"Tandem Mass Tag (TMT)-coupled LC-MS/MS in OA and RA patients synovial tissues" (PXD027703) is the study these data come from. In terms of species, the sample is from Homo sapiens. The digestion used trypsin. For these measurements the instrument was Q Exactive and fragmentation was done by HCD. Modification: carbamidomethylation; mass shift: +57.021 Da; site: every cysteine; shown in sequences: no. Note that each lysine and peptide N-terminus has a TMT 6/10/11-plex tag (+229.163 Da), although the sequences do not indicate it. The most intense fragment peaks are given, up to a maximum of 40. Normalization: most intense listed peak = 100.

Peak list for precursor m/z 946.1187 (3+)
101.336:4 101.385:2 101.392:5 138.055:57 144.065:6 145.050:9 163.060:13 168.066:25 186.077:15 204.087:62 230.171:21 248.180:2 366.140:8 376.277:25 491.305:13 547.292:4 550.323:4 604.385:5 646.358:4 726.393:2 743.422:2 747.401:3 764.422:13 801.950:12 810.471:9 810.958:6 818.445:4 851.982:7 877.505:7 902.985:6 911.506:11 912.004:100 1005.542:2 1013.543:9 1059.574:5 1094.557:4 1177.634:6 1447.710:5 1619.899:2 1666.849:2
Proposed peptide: N(HexNAc2Hex5)VTAQICIDK, 90%
Mods: an N-glycan of composition HexNAc2Hex5 on N1 | Formula: C110[13C]8H200N18[15N]2O56S | Calculated mass: 2835.3347 Da | Error: -0.1 ppm | Intensity explained: 80% | Protein: Collagen alpha-1(VI) chain (COL6A1, P12109) | Position in protein: 804-813
Fragment matches: 138.055 = ox HexNAc fragment; 144.065 = ox HexNAc fragment; 168.066 = ox HexNAc-2H2O; 186.077 = ox HexNAc-H2O; 204.087 = ox HexNAc; 230.171 = intact tag; 366.140 = ox HexHexNAc; 376.277 = y1; 491.305 = y2; 604.385 = y3; 726.393 = b5-NH3; 743.422 = b5; 747.401 = y4-NH3; 764.422 = y4; 810.471 = Y0 2+; 877.505 = y5; 912.004 = Y1 2+; 1005.542 = y6; 1013.543 = Y2 2+; 1059.574 = y7-NH3; 1094.557 = Y3 2+; 1177.634 = y8; 1619.899 = Y0